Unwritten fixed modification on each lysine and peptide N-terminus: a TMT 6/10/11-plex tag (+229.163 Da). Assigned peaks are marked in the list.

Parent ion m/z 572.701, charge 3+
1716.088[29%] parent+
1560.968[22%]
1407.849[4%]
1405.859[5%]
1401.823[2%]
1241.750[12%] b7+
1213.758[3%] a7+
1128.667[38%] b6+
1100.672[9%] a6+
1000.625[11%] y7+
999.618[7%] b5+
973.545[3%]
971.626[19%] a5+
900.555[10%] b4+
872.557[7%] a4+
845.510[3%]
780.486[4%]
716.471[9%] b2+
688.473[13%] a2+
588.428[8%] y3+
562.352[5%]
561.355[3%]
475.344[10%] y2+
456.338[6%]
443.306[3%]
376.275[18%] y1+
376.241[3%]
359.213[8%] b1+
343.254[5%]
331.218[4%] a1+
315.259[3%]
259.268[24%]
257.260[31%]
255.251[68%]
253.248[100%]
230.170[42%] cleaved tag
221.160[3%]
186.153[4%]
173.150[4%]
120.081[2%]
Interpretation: EKPSVELVK, probability 99%
Modifications: only the fixed ones; Chemical formula: C70[13C]12H141N14[15N]3O21; Calculated mass: 1715.0802 Da; Bonds covered: 7 of 8; From protein: 60S ribosomal protein L13 (KIW84_024131, A0A9D4YIL1); Location: 159-167; Residues the ladder does not order: P3-S4

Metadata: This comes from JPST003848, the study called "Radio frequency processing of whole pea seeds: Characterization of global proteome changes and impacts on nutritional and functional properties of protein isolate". This sample is of Lathyrus oleraceus subsp. oleraceus origin. The sample: material: seed protein isolate. Proteolytic enzyme: trypsin. The instrument was Q Exactive.